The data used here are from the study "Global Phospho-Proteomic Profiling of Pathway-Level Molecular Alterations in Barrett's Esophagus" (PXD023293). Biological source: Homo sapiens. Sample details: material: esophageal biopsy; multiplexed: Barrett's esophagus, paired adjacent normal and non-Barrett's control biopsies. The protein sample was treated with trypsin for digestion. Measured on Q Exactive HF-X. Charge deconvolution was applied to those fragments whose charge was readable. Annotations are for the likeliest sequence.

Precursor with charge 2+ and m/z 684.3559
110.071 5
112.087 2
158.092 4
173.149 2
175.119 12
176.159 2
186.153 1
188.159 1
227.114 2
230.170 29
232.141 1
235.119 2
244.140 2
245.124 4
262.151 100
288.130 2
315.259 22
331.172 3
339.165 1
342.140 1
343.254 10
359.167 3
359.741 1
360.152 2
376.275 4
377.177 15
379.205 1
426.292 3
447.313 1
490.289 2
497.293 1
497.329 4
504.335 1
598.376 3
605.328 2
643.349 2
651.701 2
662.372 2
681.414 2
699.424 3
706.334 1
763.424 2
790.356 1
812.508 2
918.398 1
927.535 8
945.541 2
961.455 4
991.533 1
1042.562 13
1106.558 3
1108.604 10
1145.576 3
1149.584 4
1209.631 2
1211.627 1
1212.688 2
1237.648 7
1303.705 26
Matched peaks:
- 175.119: y1+
- 262.151: y2+
- 377.177: y3+
- 706.334: y6+
- 343.254: b1+
- 490.289: b2+
- 662.372: b4+
- 763.424: b5+
- 991.533: b7+
- 1106.558: b8+
- 158.092: y1-NH3+
- 244.140: y2-H2O+
- 245.124: y2-NH3+
- 359.167: y3-H2O+
- 360.152: y3-NH3+
- 790.356: y7-NH3+
- 961.455: y9-CH4SO+
- 426.292: b2-CH4SO+
- 497.329: b3-CH4SO+
- 598.376: b4-CH4SO+
- 699.424: b5-CH4SO+
- 812.508: b6-CH4SO+
- 927.535: b7-CH4SO+
- 1042.562: b8-CH4SO+
- 315.259: a1+
- 112.087: immonium R-NH3
- 230.170: cleaved tag
Best hit: [+229.1629]-IM[+15.9949]ATTIDN[+0.9840]SR
Assignment confidence: 0.99
PTMs: a TMT 6/10/11-plex tag on the N-terminus, oxidation on M2 and deamidation on N8 | Calculated mass: 1366.6965 Da | Matched intensity: 72% | From protein: Keratin, type I cytoskeletal 15 (KRT15, P19012) | Protein positions: 167-176 | Organism: Homo sapiens